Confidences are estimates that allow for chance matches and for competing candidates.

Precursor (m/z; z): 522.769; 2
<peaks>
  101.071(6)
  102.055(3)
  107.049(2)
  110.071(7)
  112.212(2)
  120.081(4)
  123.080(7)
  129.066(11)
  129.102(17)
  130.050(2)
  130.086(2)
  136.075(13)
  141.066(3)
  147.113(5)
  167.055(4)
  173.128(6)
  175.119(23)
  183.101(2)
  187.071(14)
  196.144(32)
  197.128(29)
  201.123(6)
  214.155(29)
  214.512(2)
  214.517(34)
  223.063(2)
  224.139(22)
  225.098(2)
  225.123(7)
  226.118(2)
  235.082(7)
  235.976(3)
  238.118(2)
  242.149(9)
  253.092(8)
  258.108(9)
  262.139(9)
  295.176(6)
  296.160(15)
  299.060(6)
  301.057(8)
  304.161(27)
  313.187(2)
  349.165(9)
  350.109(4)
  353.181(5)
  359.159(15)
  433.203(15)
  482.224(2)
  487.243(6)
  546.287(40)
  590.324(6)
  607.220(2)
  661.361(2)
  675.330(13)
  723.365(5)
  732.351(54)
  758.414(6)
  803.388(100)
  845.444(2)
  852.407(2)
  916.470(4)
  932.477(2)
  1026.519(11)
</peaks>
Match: QLAGEIEER
Certainty: confident
PTMs: none
Calculated mass: 1043.5247 Da
Backbone bonds with an ion: 8 of 8
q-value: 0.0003
Source protein: Circadian input-output histidine kinase CikA (sll1353, P73519)
Protein's organism: Synechocystis sp.
Observed mass: 1043.523 Da
Stretches of unproven order: none
Assigned peaks: y7 (803.39), y6 (732.35), y4 (546.29), a2 (214.16), y2 (304.16), y1 (175.12), b2-H2O (224.14), y3 (433.20), b3-NH3 (296.16), internal GE (187.07), y5 (675.33), internal AG (129.07), internal AGE (258.11), b2 (242.15), b2-NH3 (225.12), b3-H2O (295.18), a1 (101.07), b4-NH3 (353.18), b7-H2O (723.37), y8 (916.47), immonium E (102.06), b3 (313.19), b5-NH3 (482.22), b8-H2O (852.41)

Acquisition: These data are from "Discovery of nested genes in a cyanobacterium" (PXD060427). The sample was obtained from Synechocystis sp. PCC 6803. Conditions of this sample: strain: PCC 6803 wild type; material: cells; genotype: wild type carrying rhamnose-inducible FLAG-tagged protein plasmid; medium: CD medium, high-density cultivation; time: 24 h after rhamnose induction; extract: anti-FLAG co-immunoprecipitation eluate. Digested with trypsin. Instrument = Q Exactive HF. Charge deconvolution was applied to those fragments whose charge was readable.